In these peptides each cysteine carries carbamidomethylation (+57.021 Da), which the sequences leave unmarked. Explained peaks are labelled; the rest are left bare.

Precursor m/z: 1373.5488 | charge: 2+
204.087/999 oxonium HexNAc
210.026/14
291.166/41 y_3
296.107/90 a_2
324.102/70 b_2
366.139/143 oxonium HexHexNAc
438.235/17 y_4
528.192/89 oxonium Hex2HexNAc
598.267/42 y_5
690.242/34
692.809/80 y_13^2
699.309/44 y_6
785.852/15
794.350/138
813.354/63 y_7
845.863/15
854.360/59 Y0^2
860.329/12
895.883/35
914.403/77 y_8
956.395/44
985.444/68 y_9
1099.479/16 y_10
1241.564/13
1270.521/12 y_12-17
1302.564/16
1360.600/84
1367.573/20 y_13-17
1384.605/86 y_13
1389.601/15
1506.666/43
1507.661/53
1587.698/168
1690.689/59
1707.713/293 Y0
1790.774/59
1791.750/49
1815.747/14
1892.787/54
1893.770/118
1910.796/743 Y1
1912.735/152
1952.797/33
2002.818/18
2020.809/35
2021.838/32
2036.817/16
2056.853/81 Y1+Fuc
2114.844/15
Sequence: CYPTSNATNTCFGSK plus an N-glycan of composition HexNAc2Hex3Fuc1 (+1038.375 Da), site not determined
Assignment confidence: probable, 90%
Runners-up: none close
Measured neutral mass: 2745.083 Da

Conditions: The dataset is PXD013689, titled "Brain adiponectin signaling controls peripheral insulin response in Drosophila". This one is from Drosophila melanogaster. Sample details: material: whole larvae lysate; extract: anti-Myc immunoprecipitation. The protease used was trypsin. Analysis was carried out on Q Exactive.